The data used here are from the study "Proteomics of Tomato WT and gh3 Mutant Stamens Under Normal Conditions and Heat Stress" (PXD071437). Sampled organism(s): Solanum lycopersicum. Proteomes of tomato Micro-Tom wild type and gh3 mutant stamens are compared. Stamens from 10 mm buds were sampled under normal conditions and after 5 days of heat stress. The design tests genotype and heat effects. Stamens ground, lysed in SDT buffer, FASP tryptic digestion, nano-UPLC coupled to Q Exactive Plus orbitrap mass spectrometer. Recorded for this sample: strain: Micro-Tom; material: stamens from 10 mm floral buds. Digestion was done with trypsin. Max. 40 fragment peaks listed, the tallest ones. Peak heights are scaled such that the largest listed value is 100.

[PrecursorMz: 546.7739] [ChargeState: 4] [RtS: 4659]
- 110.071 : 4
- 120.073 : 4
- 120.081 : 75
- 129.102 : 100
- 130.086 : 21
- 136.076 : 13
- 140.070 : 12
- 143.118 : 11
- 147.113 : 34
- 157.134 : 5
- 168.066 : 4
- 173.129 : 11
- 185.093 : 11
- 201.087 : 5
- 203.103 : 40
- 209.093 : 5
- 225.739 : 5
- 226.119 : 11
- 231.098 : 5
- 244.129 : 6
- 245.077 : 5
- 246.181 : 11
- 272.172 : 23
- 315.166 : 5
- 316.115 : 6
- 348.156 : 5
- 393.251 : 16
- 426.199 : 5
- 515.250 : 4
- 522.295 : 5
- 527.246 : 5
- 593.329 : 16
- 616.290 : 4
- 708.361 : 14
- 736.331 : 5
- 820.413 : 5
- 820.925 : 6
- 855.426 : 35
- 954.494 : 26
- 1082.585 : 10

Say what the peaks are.
147.113 is y1+ +K | 246.181 is y2+ +V | 393.251 is y3+ +F | 522.295 is y4+ +E | 593.329 is y5+ +A | 708.361 is y6+ +D | 855.426 is y7+ +F | 954.494 is y8+ +V | 1082.585 is y9+ +K | 820.413 is y14++ | 231.098 is b2+ +TE | 616.290 is b6+ | 129.102 is y1-H2O+ | 130.086 is y1-NH3+ | 527.246 is b5-H2O+ | 203.103 is a2+ | 201.087 is internal-AE | 244.129 is internal-DK | 245.077 is internal-ED | 315.166 is internal-DKA | 316.115 is internal-AED | 348.156 is internal-AEF | 120.081 is imm(F)

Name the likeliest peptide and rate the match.
TEDKAAEDELKVFDAEFVK
Probability: 99%
Runners-up: none found

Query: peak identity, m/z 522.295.
The ion at m/z 522.295 is y4+, corresponding to the last 4 residues (EFVK), charge 1+.

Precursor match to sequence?
Theoretical m/z = 546.7731, thus error = +1.4 ppm.